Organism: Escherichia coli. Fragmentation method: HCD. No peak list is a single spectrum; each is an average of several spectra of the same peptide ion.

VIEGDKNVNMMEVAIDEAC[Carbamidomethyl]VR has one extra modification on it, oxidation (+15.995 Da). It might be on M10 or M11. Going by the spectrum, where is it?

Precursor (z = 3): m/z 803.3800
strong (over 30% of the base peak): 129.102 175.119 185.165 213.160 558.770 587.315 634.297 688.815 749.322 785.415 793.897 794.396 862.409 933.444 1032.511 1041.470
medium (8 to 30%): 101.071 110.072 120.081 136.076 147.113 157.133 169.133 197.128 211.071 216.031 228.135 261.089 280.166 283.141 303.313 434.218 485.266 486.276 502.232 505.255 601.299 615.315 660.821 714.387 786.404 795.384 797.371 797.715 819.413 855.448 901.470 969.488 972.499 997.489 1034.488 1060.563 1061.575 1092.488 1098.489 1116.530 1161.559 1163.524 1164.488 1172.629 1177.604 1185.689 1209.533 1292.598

ion(s): b(10)++ at 558.770, b(10)+ at 1116.530 and y(11)+ at 1292.598 | fits: M10 | does not fit: M11. The modification is on M10: VIEGDKNVNM[Oxidation]MEVAIDEAC[Carbamidomethyl]VR.

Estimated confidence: 0.99
Fragment matches: y(8)+ = 933.444, a(2)+ = 185.165, y(6)+ = 749.322, y(7)+ = 862.409, y(9)+ = 1032.511, b(2)+ = 213.160, b(10)++ = 558.770, y(5)+ = 634.297, b(12)++ = 688.815, y(1)+ = 175.119, p-H2O+++ = 797.371, y(10)+ = 1161.559, y(4)+ = 505.255, y(19)++ = 1098.489, b(8)+ = 855.448, internal-ME = 261.089, b(10)+ = 1116.530, y(3)+ = 434.218, b(9)+ = 969.488, y(11)+ = 1292.598, p-H2O+++ iso1 = 797.715